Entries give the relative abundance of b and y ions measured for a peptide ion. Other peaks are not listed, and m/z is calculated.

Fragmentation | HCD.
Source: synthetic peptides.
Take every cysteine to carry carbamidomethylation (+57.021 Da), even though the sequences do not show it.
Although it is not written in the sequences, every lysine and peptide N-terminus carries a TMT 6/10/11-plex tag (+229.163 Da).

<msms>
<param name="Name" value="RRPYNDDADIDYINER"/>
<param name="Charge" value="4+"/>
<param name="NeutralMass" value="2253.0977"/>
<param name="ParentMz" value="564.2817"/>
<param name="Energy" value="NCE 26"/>
<peaks>
  <pt mz="175.119" intensity="8.0" label="y1"/>
  <pt mz="209.606" intensity="1.0" label="y3(2+)"/>
  <pt mz="266.148" intensity="6.0" label="y4(2+)"/>
  <pt mz="304.162" intensity="6.0" label="y2"/>
  <pt mz="344.524" intensity="1.0" label="b6(3+)"/>
  <pt mz="347.680" intensity="9.0" label="y5(2+)"/>
  <pt mz="382.867" intensity="6.0" label="b7(3+)"/>
  <pt mz="405.193" intensity="2.0" label="y6(2+)"/>
  <pt mz="406.546" intensity="2.0" label="b8(3+)"/>
  <pt mz="418.204" intensity="83.0" label="y3"/>
  <pt mz="444.888" intensity="52.0" label="b9(3+)"/>
  <pt mz="482.583" intensity="3.0" label="b10(3+)"/>
  <pt mz="516.283" intensity="9.0" label="b6(2+)"/>
  <pt mz="520.925" intensity="47.0" label="b11(3+)"/>
  <pt mz="531.289" intensity="60.0" label="y4"/>
  <pt mz="573.796" intensity="11.0" label="b7(2+)"/>
  <pt mz="575.279" intensity="2.0" label="b12(3+)"/>
  <pt mz="609.315" intensity="4.0" label="b8(2+)"/>
  <pt mz="666.828" intensity="100.0" label="b9(2+)"/>
  <pt mz="694.352" intensity="43.0" label="y5"/>
  <pt mz="723.370" intensity="14.0" label="b10(2+)"/>
  <pt mz="780.884" intensity="78.0" label="b11(2+)"/>
  <pt mz="809.379" intensity="38.0" label="y6"/>
  <pt mz="862.416" intensity="22.0" label="b12(2+)"/>
  <pt mz="922.463" intensity="2.0" label="y7"/>
</peaks>
</msms>

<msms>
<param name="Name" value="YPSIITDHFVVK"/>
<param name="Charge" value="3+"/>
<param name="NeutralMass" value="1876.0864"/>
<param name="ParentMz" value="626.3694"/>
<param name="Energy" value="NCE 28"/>
<peaks>
  <pt mz="376.276" intensity="31.0" label="y1"/>
  <pt mz="393.234" intensity="12.0" label="b1"/>
  <pt mz="429.774" intensity="47.0" label="y5(2+)"/>
  <pt mz="475.344" intensity="68.0" label="y2"/>
  <pt mz="487.287" intensity="7.0" label="y6(2+)"/>
  <pt mz="537.811" intensity="15.0" label="y7(2+)"/>
  <pt mz="574.413" intensity="97.0" label="y3"/>
  <pt mz="578.814" intensity="96.0" label="b8(2+)"/>
  <pt mz="652.348" intensity="100.0" label="b9(2+)"/>
  <pt mz="690.402" intensity="16.0" label="b4"/>
  <pt mz="701.882" intensity="54.0" label="b10(2+)"/>
  <pt mz="721.481" intensity="71.0" label="y4"/>
  <pt mz="742.937" intensity="20.0" label="y11(2+)"/>
  <pt mz="751.416" intensity="17.0" label="b11(2+)"/>
  <pt mz="803.486" intensity="16.0" label="b5"/>
  <pt mz="858.540" intensity="6.0" label="y5"/>
  <pt mz="904.534" intensity="9.0" label="b6"/>
  <pt mz="973.567" intensity="3.0" label="y6"/>
  <pt mz="1019.561" intensity="55.0" label="b7"/>
</peaks>
</msms>

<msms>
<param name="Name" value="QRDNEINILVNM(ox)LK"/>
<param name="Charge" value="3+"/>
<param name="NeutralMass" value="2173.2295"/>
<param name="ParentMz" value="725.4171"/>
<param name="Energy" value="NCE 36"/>
<peaks>
  <pt mz="315.182" intensity="7.0" label="b3(2+)"/>
  <pt mz="358.229" intensity="2.0" label="b1"/>
  <pt mz="372.204" intensity="2.0" label="b4(2+)"/>
  <pt mz="375.723" intensity="2.0" label="y4(2+)"/>
  <pt mz="376.276" intensity="33.0" label="y1"/>
  <pt mz="436.725" intensity="15.0" label="b5(2+)"/>
  <pt mz="489.360" intensity="23.0" label="y2"/>
  <pt mz="493.267" intensity="9.0" label="b6(2+)"/>
  <pt mz="550.288" intensity="100.0" label="b7(2+)"/>
  <pt mz="606.830" intensity="65.0" label="b8(2+)"/>
  <pt mz="629.357" intensity="4.0" label="b3"/>
  <pt mz="636.395" intensity="6.0" label="y3"/>
  <pt mz="663.372" intensity="54.0" label="b9(2+)"/>
  <pt mz="712.907" intensity="17.0" label="b10(2+)"/>
  <pt mz="750.438" intensity="17.0" label="y4"/>
  <pt mz="769.928" intensity="11.0" label="b11(2+)"/>
  <pt mz="843.446" intensity="2.0" label="b12(2+)"/>
  <pt mz="849.507" intensity="11.0" label="y5"/>
  <pt mz="872.442" intensity="5.0" label="b5"/>
  <pt mz="899.988" intensity="2.0" label="b13(2+)"/>
  <pt mz="909.011" intensity="1.0" label="y13(2+)"/>
  <pt mz="962.591" intensity="5.0" label="y6"/>
  <pt mz="985.526" intensity="4.0" label="b6"/>
  <pt mz="1099.569" intensity="18.0" label="b7"/>
  <pt mz="1212.653" intensity="8.0" label="b8"/>
  <pt mz="1325.737" intensity="7.0" label="b9"/>
  <pt mz="1424.806" intensity="2.0" label="b10"/>
</peaks>
</msms>

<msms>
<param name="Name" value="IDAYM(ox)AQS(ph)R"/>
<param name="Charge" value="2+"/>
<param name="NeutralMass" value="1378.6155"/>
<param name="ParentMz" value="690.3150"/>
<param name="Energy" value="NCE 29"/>
<peaks>
  <pt mz="175.119" intensity="44.0" label="y1"/>
  <pt mz="342.117" intensity="5.0" label="y2"/>
  <pt mz="343.254" intensity="38.0" label="b1"/>
  <pt mz="458.281" intensity="100.0" label="b2"/>
  <pt mz="529.318" intensity="19.0" label="b3"/>
  <pt mz="541.213" intensity="6.0" label="y4"/>
  <pt mz="692.382" intensity="33.0" label="b4"/>
  <pt mz="839.417" intensity="24.0" label="b5"/>
  <pt mz="910.454" intensity="12.0" label="b6"/>
  <pt mz="922.349" intensity="12.0" label="y7"/>
  <pt mz="1037.376" intensity="5.0" label="y8"/>
  <pt mz="1038.513" intensity="7.0" label="b7"/>
</peaks>
</msms>

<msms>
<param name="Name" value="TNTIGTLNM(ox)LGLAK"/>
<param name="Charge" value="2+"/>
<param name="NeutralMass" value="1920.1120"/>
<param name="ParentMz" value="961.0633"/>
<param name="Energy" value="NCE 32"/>
<peaks>
  <pt mz="331.218" intensity="36.6" label="b1"/>
  <pt mz="376.276" intensity="100.0" label="y1"/>
  <pt mz="445.261" intensity="30.5" label="b2"/>
  <pt mz="447.313" intensity="73.2" label="y2"/>
  <pt mz="546.308" intensity="75.6" label="b3"/>
  <pt mz="560.397" intensity="21.9" label="y3"/>
  <pt mz="617.418" intensity="70.8" label="y4"/>
  <pt mz="659.393" intensity="85.4" label="b4"/>
  <pt mz="716.414" intensity="31.7" label="b5"/>
  <pt mz="730.502" intensity="35.4" label="y5"/>
  <pt mz="817.462" intensity="46.3" label="b6"/>
  <pt mz="877.538" intensity="7.3" label="y6"/>
  <pt mz="930.546" intensity="41.5" label="b7"/>
  <pt mz="991.581" intensity="15.9" label="y7"/>
  <pt mz="1044.589" intensity="35.4" label="b8"/>
  <pt mz="1104.665" intensity="9.8" label="y8"/>
  <pt mz="1191.624" intensity="9.8" label="b9"/>
  <pt mz="1205.713" intensity="6.1" label="y9"/>
  <pt mz="1262.734" intensity="28.1" label="y10"/>
  <pt mz="1304.708" intensity="8.5" label="b10"/>
  <pt mz="1361.730" intensity="6.1" label="b11"/>
  <pt mz="1375.818" intensity="7.3" label="y11"/>
  <pt mz="1474.814" intensity="9.8" label="b12"/>
  <pt mz="1476.866" intensity="2.4" label="y12"/>
  <pt mz="1545.851" intensity="8.5" label="b13"/>
  <pt mz="1590.909" intensity="3.7" label="y13"/>
</peaks>
</msms>

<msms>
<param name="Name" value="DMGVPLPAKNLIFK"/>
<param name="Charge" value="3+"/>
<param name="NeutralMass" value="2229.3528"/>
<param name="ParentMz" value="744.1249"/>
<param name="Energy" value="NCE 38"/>
<peaks>
  <pt mz="345.197" intensity="51.0" label="b1"/>
  <pt mz="376.276" intensity="33.0" label="y1"/>
  <pt mz="476.238" intensity="18.0" label="b2"/>
  <pt mz="523.344" intensity="40.0" label="y2"/>
  <pt mz="533.259" intensity="73.0" label="b3"/>
  <pt mz="610.910" intensity="7.0" label="y6(2+)"/>
  <pt mz="632.328" intensity="100.0" label="b4"/>
  <pt mz="636.428" intensity="25.0" label="y3"/>
  <pt mz="684.410" intensity="11.0" label="b9(2+)"/>
  <pt mz="694.955" intensity="61.0" label="y8(2+)"/>
  <pt mz="729.380" intensity="6.0" label="b5"/>
  <pt mz="741.431" intensity="18.0" label="b10(2+)"/>
  <pt mz="749.512" intensity="8.0" label="y4"/>
  <pt mz="751.497" intensity="5.0" label="y9(2+)"/>
  <pt mz="797.973" intensity="12.0" label="b11(2+)"/>
  <pt mz="800.024" intensity="45.0" label="y10(2+)"/>
  <pt mz="842.464" intensity="24.0" label="b6"/>
  <pt mz="854.515" intensity="10.0" label="b12(2+)"/>
  <pt mz="863.555" intensity="15.0" label="y5"/>
  <pt mz="943.589" intensity="4.0" label="y13(2+)"/>
  <pt mz="1388.903" intensity="9.0" label="y8"/>
  <pt mz="1599.040" intensity="4.0" label="y10"/>
</peaks>
</msms>

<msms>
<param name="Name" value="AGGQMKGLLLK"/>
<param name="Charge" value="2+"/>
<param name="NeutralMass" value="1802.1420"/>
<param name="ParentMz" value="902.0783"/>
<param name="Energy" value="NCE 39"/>
<peaks>
  <pt mz="301.207" intensity="45.0" label="b1"/>
  <pt mz="358.229" intensity="24.0" label="b2"/>
  <pt mz="376.276" intensity="100.0" label="y1"/>
  <pt mz="415.250" intensity="28.0" label="b3"/>
  <pt mz="489.360" intensity="47.0" label="y2"/>
  <pt mz="516.307" intensity="14.0" label="b6(2+)"/>
  <pt mz="543.309" intensity="81.0" label="b4"/>
  <pt mz="544.818" intensity="20.0" label="b7(2+)"/>
  <pt mz="601.360" intensity="23.0" label="b8(2+)"/>
  <pt mz="602.444" intensity="31.0" label="y3"/>
  <pt mz="657.902" intensity="16.0" label="b9(2+)"/>
  <pt mz="674.349" intensity="43.0" label="b5"/>
  <pt mz="715.528" intensity="10.0" label="y4"/>
  <pt mz="751.978" intensity="6.0" label="y10(2+)"/>
  <pt mz="772.549" intensity="37.0" label="y5"/>
  <pt mz="1031.607" intensity="43.0" label="b6"/>
  <pt mz="1088.629" intensity="60.0" label="b7"/>
  <pt mz="1129.807" intensity="8.0" label="y6"/>
  <pt mz="1201.713" intensity="51.0" label="b8"/>
  <pt mz="1260.848" intensity="8.0" label="y7"/>
  <pt mz="1314.797" intensity="28.0" label="b9"/>
  <pt mz="1427.881" intensity="11.0" label="b10"/>
  <pt mz="1502.949" intensity="6.0" label="y10"/>
</peaks>
</msms>

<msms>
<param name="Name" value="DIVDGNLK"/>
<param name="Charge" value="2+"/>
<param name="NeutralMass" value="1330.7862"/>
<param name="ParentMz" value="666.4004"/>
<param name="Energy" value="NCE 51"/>
<peaks>
  <pt mz="345.197" intensity="100.0" label="b1"/>
  <pt mz="376.276" intensity="13.0" label="y1"/>
  <pt mz="458.281" intensity="20.0" label="b2"/>
  <pt mz="489.360" intensity="4.0" label="y2"/>
  <pt mz="557.350" intensity="7.0" label="b3"/>
  <pt mz="660.424" intensity="4.0" label="y4"/>
  <pt mz="672.377" intensity="12.0" label="b4"/>
  <pt mz="729.398" intensity="3.0" label="b5"/>
  <pt mz="775.451" intensity="1.0" label="y5"/>
  <pt mz="843.441" intensity="2.0" label="b6"/>
</peaks>
</msms>

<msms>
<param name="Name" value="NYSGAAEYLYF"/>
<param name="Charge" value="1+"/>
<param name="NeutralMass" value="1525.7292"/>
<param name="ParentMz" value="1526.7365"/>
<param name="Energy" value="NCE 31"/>
<peaks>
  <pt mz="344.213" intensity="19.0" label="b1"/>
  <pt mz="507.276" intensity="19.0" label="b2"/>
  <pt mz="594.308" intensity="21.0" label="b3"/>
  <pt mz="651.330" intensity="20.0" label="b4"/>
  <pt mz="722.367" intensity="42.0" label="b5"/>
  <pt mz="793.404" intensity="46.0" label="b6"/>
  <pt mz="922.447" intensity="100.0" label="b7"/>
  <pt mz="1085.510" intensity="93.0" label="b8"/>
  <pt mz="1198.594" intensity="53.0" label="b9"/>
  <pt mz="1361.657" intensity="17.0" label="b10"/>
</peaks>
</msms>

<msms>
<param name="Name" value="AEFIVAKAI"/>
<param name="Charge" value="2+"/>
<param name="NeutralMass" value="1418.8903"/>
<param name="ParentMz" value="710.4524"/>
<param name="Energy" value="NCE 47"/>
<peaks>
  <pt mz="301.207" intensity="40.0" label="b1"/>
  <pt mz="430.250" intensity="99.0" label="b2"/>
  <pt mz="560.397" intensity="13.0" label="y3"/>
  <pt mz="577.318" intensity="100.0" label="b3"/>
  <pt mz="609.387" intensity="5.0" label="b7(2+)"/>
  <pt mz="631.434" intensity="16.0" label="y4"/>
  <pt mz="690.402" intensity="60.0" label="b4"/>
  <pt mz="730.502" intensity="11.0" label="y5"/>
  <pt mz="789.471" intensity="26.0" label="b5"/>
  <pt mz="843.586" intensity="2.0" label="y6"/>
  <pt mz="860.508" intensity="11.0" label="b6"/>
  <pt mz="990.655" intensity="2.0" label="y7"/>
</peaks>
</msms>

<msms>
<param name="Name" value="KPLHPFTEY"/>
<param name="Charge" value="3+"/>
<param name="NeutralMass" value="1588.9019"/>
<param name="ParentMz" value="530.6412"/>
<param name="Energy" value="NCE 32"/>
<peaks>
  <pt mz="182.081" intensity="7.0" label="y1"/>
  <pt mz="294.218" intensity="3.0" label="b1(2+)"/>
  <pt mz="399.286" intensity="10.0" label="b3(2+)"/>
  <pt mz="412.171" intensity="2.0" label="y3"/>
  <pt mz="467.816" intensity="100.0" label="b4(2+)"/>
  <pt mz="516.342" intensity="4.0" label="b5(2+)"/>
  <pt mz="587.428" intensity="5.0" label="b1"/>
  <pt mz="589.876" intensity="10.0" label="b6(2+)"/>
  <pt mz="640.400" intensity="2.0" label="b7(2+)"/>
  <pt mz="656.293" intensity="5.0" label="y5"/>
  <pt mz="704.921" intensity="5.0" label="b8(2+)"/>
  <pt mz="797.565" intensity="4.0" label="b3"/>
  <pt mz="934.624" intensity="5.0" label="b4"/>
</peaks>
</msms>

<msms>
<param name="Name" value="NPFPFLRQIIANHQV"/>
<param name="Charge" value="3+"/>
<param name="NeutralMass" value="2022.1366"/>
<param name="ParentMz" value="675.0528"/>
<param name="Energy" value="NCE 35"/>
<peaks>
  <pt mz="118.086" intensity="1.0" label="y1"/>
  <pt mz="246.145" intensity="6.0" label="y2"/>
  <pt mz="344.213" intensity="21.0" label="b1"/>
  <pt mz="383.204" intensity="5.0" label="y3"/>
  <pt mz="551.324" intensity="6.0" label="b7(2+)"/>
  <pt mz="588.334" intensity="11.0" label="b3"/>
  <pt mz="615.353" intensity="5.0" label="b8(2+)"/>
  <pt mz="671.895" intensity="11.0" label="b9(2+)"/>
  <pt mz="718.412" intensity="2.0" label="y12(2+)"/>
  <pt mz="728.437" intensity="17.0" label="b10(2+)"/>
  <pt mz="763.956" intensity="26.0" label="b11(2+)"/>
  <pt mz="820.977" intensity="100.0" label="b12(2+)"/>
  <pt mz="832.456" intensity="6.0" label="b5"/>
  <pt mz="889.507" intensity="13.0" label="b13(2+)"/>
  <pt mz="945.540" intensity="2.0" label="b6"/>
  <pt mz="1640.947" intensity="2.0" label="b12"/>
</peaks>
</msms>

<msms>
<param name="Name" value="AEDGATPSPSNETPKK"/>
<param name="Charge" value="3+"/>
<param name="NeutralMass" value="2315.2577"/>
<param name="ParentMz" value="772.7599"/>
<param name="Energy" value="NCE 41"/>
<peaks>
  <pt mz="301.207" intensity="31.0" label="b1"/>
  <pt mz="376.276" intensity="42.0" label="y1"/>
  <pt mz="415.797" intensity="36.0" label="y3(2+)"/>
  <pt mz="430.250" intensity="28.0" label="b2"/>
  <pt mz="466.321" intensity="22.0" label="y4(2+)"/>
  <pt mz="530.842" intensity="6.0" label="y5(2+)"/>
  <pt mz="545.277" intensity="100.0" label="b3"/>
  <pt mz="587.863" intensity="9.0" label="y6(2+)"/>
  <pt mz="602.298" intensity="49.0" label="b4"/>
  <pt mz="631.379" intensity="5.0" label="y7(2+)"/>
  <pt mz="673.335" intensity="86.0" label="b5"/>
  <pt mz="679.906" intensity="39.0" label="y8(2+)"/>
  <pt mz="723.422" intensity="7.0" label="y9(2+)"/>
  <pt mz="733.534" intensity="8.0" label="y2"/>
  <pt mz="771.948" intensity="20.0" label="y10(2+)"/>
  <pt mz="774.383" intensity="80.0" label="b6"/>
  <pt mz="822.472" intensity="4.0" label="y11(2+)"/>
  <pt mz="830.586" intensity="70.0" label="y3"/>
  <pt mz="871.436" intensity="3.0" label="b7"/>
  <pt mz="886.501" intensity="4.0" label="y13(2+)"/>
  <pt mz="931.634" intensity="16.0" label="y4"/>
  <pt mz="958.468" intensity="25.0" label="b8"/>
  <pt mz="971.002" intensity="1.0" label="b15(2+)"/>
  <pt mz="1060.677" intensity="6.0" label="y5"/>
  <pt mz="1142.553" intensity="2.0" label="b10"/>
  <pt mz="1174.720" intensity="4.0" label="y6"/>
  <pt mz="1256.596" intensity="2.0" label="b11"/>
  <pt mz="1261.752" intensity="5.0" label="y7"/>
  <pt mz="1358.804" intensity="10.0" label="y8"/>
  <pt mz="1445.836" intensity="3.0" label="y9"/>
  <pt mz="1486.686" intensity="2.0" label="b13"/>
  <pt mz="1542.889" intensity="6.0" label="y10"/>
</peaks>
</msms>

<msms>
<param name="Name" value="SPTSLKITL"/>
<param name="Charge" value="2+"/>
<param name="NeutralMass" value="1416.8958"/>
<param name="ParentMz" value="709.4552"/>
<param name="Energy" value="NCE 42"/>
<peaks>
  <pt mz="233.150" intensity="3.0" label="y2"/>
  <pt mz="317.202" intensity="100.0" label="b1"/>
  <pt mz="352.249" intensity="2.0" label="y4(2+)"/>
  <pt mz="414.255" intensity="1.0" label="b2"/>
  <pt mz="515.303" intensity="8.0" label="b3"/>
  <pt mz="536.842" intensity="42.0" label="b6(2+)"/>
  <pt mz="593.384" intensity="12.0" label="b7(2+)"/>
  <pt mz="602.335" intensity="19.0" label="b4"/>
  <pt mz="643.908" intensity="7.0" label="b8(2+)"/>
  <pt mz="703.492" intensity="16.0" label="y4"/>
  <pt mz="715.419" intensity="15.0" label="b5"/>
  <pt mz="816.576" intensity="5.0" label="y5"/>
  <pt mz="903.608" intensity="6.0" label="y6"/>
  <pt mz="1004.655" intensity="3.0" label="y7"/>
  <pt mz="1101.708" intensity="19.0" label="y8"/>
</peaks>
</msms>